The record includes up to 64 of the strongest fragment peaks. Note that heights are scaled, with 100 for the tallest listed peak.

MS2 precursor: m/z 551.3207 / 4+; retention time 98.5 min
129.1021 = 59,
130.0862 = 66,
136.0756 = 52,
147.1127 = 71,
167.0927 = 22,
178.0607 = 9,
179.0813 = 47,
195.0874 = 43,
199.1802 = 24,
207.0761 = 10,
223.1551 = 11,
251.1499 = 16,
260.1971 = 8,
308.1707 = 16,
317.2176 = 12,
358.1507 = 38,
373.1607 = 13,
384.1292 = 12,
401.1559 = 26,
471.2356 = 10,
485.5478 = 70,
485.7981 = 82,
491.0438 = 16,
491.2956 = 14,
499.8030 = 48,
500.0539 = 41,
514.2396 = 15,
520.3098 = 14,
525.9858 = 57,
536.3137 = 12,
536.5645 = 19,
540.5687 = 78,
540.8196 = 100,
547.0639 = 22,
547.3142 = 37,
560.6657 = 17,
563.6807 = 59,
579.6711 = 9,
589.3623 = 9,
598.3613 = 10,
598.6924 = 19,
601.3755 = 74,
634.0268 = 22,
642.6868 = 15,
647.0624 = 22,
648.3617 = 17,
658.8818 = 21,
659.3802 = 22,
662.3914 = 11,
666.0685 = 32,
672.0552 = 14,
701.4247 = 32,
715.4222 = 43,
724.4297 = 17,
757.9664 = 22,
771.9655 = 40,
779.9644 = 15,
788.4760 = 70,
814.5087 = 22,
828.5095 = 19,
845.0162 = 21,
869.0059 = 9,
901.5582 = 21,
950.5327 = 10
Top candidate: (+43.01)-YGHLIPGRISGTLRHALGLK, probability 0.35
Observed mass: 2201.254 Da
What each peak is: 129.1021 y1-H2O+ | 130.0862 y1-NH3+ | 136.0756 imm. Y | 147.1127 y1+ | 179.0813 a1+ | 207.0761 b1+ | 260.1971 y2+ | 308.1707 int. GHL | 317.2176 y3+ | 373.1607 a3+ | 401.1559 b3+ | 485.5478 y18++++ | 485.7981 y18++++ iso1 | 499.8030 y19++++ | 500.0539 y19++++ iso1 | 514.2396 b4+ | 525.9858 y15+++ | 547.0639 p-NH3++++ | 547.3142 p-NH3++++ iso1 | 563.6807 y16+++ | 601.3755 y17+++ | 647.0624 y18+++ | 648.3617 b18+++ | 666.0685 y19+++ | 779.9644 y15-NH3++ | 788.4760 y15++ | 845.0162 y16++ | 901.5582 y17++

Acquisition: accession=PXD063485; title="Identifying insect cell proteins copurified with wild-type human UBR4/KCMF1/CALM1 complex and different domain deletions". Taxonomy: Trichoplusia ni. The sample: strain: High Five cells; material: purified recombinant human UBR4/KCMF1/CALM1 complex with copurified insect proteins; extract: HisTrap affinity and size-exclusion purification. Proteins were cut into peptides with trypsin. Which instrument and fragmentation? Orbitrap Exploris 480 and HCD.